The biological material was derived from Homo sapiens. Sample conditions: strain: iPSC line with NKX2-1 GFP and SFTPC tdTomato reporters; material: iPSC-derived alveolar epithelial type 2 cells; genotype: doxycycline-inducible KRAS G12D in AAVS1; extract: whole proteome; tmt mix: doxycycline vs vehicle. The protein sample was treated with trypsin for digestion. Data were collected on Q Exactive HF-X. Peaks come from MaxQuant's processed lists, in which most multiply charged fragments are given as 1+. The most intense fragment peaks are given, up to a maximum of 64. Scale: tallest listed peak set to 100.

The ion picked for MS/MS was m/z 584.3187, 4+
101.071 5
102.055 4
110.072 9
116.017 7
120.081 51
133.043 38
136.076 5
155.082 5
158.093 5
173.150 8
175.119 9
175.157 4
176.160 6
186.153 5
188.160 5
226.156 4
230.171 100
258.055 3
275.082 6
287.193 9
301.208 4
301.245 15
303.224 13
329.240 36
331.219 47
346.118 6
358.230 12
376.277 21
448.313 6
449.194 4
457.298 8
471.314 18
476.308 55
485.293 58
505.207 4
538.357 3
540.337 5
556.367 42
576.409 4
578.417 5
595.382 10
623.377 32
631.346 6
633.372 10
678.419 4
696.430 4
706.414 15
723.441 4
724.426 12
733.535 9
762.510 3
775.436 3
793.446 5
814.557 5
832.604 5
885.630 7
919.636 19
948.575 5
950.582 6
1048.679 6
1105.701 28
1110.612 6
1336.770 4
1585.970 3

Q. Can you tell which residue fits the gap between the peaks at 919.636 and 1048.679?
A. Taking the difference yields 129.043, in agreement with glutamate (E), residue mass 129.043.

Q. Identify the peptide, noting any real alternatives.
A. (tmt)-VFFTC(cam)NAC(cam)GESVK(tmt)K(tmt), probability 0.99

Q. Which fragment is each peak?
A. [(102.055, "imm E"), (120.081, "imm F"), (133.043, "imm C(cam)"), (230.171, "intact tag"), (301.245, "a1"), (329.240, "b1"), (346.118, "internal-C(cam)NA"), (376.277, "y1"), (448.313, "a2"), (476.308, "b2"), (595.382, "a3"), (623.377, "b3"), (633.372, "y7(2+)"), (696.430, "a4"), (706.414, "b4-H2O"), (724.426, "b4"), (733.535, "y2"), (832.604, "y3"), (919.636, "y4"), (1048.679, "y5"), (1105.701, "y6"), (1336.770, "y8")]

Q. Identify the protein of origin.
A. Cell growth-regulating nucleolar protein (LYAR, Q9NX58), residues 2 to 15.

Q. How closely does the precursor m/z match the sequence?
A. The calculated m/z equals 584.3193; accordingly, the error equals -1.0 ppm.

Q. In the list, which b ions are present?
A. b1, b2, b3 and b4.